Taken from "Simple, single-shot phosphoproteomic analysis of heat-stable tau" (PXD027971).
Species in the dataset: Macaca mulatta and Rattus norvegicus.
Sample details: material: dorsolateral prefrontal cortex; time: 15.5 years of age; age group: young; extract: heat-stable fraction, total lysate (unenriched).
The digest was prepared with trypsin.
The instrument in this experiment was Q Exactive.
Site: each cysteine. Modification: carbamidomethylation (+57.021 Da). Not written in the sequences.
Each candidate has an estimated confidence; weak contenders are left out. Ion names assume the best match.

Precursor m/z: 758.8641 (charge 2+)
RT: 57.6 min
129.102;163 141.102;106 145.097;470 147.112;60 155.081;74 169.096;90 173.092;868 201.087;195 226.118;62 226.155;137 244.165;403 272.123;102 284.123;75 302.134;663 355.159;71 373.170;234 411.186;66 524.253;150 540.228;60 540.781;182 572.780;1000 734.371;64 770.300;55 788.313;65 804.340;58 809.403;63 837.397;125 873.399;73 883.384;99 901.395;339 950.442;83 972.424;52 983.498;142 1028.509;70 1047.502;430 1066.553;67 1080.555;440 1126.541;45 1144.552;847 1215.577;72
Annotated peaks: y1 147.112, y2 244.165, y6 734.371, y8 950.442, y9 1047.502, y9++ 524.253, y10 1144.552, y10++ 572.780, b2 173.092, b3 302.134, b4 373.170, y1-H2O 129.102, y2-H2O 226.155, y9-CH4SO 983.498, y10-CH4SO 1080.555, y10-H2O 1126.541, y10-CH4SO++ 540.781, b2-H2O 155.081, b3-H2O 284.123, b4-H2O 355.159, a2 145.097, internal AP-CO 141.102, internal AP 169.096, internal AE 201.087, internal AEA 272.123, internal PPSE 411.186, internal PPSEE 540.228
Candidate: TAEAPPSEEM[Oxidation]TLPK [very high, 99%]
Error: +0.6 ppm | Explained intensity: 86% | Cleavages seen: 8 of 13 | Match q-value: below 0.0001 | Source protein: Microtubule-associated protein (EGK_04746, G7N8T0) | Protein's organism: Macaca mulatta